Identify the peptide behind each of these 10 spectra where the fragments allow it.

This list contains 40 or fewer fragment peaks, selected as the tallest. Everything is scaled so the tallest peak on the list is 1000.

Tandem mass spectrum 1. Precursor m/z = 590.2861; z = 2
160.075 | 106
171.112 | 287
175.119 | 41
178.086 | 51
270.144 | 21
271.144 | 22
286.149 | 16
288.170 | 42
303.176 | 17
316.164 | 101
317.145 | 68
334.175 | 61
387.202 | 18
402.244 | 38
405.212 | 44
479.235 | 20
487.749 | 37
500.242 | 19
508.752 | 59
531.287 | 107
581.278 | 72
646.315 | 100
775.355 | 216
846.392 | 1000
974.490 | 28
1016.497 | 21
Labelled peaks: 175.12 = y(1); 303.18 = y(2); 402.24 = y(3); 531.29 = y(4); 646.32 = y(5); 775.36 = y(6); 846.39 = y(7); 1016.50 = y(8); 508.75 = y(8)^2; 334.18 = b(2); 405.21 = b(3); 286.15 = y(2)-17; 500.24 = y(8)-17^2; 316.16 = b(2)-18; 317.15 = b(2)-17; 387.20 = b(3)-18; 581.28 = precursor-18^2
Best candidate: YK[Acetyl]AEDEVQR
Confidence in the match: 95%
Elemental formula: C50H78N14O19
Calculated mass: 1178.5568 Da
Precursor error: +0.7 ppm
Matched intensity: 76%

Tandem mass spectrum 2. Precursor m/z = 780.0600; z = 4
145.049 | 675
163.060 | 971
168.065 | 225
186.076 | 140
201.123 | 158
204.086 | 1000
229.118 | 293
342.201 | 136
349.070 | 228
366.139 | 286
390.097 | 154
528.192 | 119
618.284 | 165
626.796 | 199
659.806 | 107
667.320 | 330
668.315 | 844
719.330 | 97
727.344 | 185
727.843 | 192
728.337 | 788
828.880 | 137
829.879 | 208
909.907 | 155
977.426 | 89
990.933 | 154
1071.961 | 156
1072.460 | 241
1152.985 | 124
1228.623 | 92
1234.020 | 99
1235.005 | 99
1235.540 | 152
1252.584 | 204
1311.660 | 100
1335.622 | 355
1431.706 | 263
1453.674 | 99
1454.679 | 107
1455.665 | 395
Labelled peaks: nothing assigned
Best candidate: none found

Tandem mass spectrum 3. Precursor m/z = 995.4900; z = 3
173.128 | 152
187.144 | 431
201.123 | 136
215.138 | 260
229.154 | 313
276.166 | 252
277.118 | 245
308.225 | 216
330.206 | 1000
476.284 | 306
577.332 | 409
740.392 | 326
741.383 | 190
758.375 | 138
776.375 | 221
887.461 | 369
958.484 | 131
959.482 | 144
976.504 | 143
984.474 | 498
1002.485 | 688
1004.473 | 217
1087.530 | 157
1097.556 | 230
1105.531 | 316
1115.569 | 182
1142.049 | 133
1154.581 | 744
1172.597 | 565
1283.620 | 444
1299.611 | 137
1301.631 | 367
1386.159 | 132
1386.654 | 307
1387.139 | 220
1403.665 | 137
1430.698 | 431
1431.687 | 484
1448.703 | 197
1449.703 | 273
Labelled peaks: nothing assigned
Best candidate: no reliable match

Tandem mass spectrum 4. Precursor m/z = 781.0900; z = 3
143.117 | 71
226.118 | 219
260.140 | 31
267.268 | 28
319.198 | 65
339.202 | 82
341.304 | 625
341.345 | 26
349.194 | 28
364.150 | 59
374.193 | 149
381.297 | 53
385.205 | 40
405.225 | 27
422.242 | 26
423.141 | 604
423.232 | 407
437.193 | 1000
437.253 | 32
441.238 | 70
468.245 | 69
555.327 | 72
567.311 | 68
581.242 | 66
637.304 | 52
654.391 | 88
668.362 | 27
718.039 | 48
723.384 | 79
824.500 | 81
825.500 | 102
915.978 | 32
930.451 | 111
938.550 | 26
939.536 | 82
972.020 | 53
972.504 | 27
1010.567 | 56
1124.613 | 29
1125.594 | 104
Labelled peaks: nothing assigned
Best candidate: unassigned

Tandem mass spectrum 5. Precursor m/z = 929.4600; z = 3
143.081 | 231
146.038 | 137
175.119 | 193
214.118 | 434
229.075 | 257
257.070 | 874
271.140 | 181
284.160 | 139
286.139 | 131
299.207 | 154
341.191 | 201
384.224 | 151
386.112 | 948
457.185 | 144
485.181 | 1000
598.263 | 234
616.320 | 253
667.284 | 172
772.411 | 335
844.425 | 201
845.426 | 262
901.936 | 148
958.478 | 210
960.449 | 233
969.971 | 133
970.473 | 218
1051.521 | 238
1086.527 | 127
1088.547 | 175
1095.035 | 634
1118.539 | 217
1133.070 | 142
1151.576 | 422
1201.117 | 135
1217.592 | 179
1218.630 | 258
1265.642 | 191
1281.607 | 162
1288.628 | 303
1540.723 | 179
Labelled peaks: nothing assigned
Best candidate: no peptide assigned

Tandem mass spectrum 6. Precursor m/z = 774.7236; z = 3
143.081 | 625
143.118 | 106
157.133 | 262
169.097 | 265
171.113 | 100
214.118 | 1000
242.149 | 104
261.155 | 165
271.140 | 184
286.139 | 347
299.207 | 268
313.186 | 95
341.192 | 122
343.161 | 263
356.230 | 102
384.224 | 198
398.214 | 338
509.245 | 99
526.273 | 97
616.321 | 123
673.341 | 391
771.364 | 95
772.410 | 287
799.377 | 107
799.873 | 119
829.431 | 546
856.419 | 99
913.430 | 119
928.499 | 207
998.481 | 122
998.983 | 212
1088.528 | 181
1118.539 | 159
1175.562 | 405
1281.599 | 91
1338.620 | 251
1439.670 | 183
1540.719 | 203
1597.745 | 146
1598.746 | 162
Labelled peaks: 261.16 = y(3); 398.21 = y(4); 526.27 = y(5); 673.34 = y(6); 772.41 = y(7); 829.43 = y(8); 928.50 = y(9); 1088.53 = y(10); 1175.56 = y(11); 1338.62 = y(12); 1439.67 = y(13); 1540.72 = y(14); 1597.75 = y(15); 799.38 = y(15)^2; 913.43 = y(17)^2; 998.48 = y(19)^2; 143.08 = b(2); 214.12 = b(3); 384.22 = b(5); 509.25 = y(5)-17; 356.23 = a(5); 143.12 = IG-28 internal; 171.11 = IG internal; 242.15 = AIG internal; 286.14 = GID internal; 313.19 = AAIG internal; 799.87 = y(15)^2 iso1; 998.98 = y(19)^2 iso1; 1598.75 = y(15) iso1
Best candidate: AAAIGIDLGTTYSC[Carbamidomethyl]VGVFQHGKG
Confidence in the match: 99%
Elemental formula: C102H160N28O32S
Calculated mass: 2321.1474 Da
Precursor error: +0.7 ppm
Matched intensity: 78%

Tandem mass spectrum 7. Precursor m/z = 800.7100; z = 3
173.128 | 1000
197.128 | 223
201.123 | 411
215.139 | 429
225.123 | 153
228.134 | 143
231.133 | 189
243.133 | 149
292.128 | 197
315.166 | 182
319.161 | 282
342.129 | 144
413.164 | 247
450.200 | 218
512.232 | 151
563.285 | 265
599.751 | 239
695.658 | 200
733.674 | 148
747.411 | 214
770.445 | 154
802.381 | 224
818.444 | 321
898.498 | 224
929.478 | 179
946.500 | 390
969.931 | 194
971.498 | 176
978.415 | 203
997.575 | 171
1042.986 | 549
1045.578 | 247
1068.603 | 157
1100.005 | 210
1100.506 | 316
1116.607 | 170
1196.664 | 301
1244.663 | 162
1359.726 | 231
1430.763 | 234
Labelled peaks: nothing assigned
Best candidate: unidentified

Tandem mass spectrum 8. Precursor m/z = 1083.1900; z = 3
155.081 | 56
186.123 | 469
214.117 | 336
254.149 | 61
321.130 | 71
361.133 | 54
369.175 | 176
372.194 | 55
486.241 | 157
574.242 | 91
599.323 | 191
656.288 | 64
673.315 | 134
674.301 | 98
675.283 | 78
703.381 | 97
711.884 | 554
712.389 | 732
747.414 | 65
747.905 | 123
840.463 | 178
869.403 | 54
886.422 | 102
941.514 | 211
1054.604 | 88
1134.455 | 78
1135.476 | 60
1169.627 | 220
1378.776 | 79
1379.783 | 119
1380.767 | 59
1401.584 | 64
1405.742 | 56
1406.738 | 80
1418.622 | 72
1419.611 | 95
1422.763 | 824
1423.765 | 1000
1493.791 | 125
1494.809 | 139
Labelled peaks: nothing assigned
Best candidate: unknown

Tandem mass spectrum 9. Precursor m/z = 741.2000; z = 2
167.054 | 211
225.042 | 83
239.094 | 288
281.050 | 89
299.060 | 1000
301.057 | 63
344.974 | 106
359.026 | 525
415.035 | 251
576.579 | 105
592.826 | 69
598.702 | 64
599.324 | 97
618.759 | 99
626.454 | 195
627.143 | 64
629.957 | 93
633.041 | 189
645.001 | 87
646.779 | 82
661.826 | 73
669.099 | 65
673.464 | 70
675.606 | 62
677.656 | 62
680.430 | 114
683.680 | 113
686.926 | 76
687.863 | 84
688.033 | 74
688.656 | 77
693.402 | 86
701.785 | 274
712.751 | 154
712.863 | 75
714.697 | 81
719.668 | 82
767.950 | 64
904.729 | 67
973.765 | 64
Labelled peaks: nothing assigned
Best candidate: unassigned

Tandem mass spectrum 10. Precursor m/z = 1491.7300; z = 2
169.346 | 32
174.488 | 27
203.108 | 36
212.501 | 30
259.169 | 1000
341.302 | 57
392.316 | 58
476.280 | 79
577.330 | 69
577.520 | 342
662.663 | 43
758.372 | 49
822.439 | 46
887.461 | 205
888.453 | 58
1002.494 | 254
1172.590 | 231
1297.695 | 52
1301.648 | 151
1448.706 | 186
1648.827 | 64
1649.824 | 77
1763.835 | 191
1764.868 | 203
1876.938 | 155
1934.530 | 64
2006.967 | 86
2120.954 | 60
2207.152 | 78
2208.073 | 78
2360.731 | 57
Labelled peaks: nothing assigned
Best candidate: unidentified

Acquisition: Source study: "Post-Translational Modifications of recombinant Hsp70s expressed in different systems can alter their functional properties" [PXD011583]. Instrument = Q Exactive.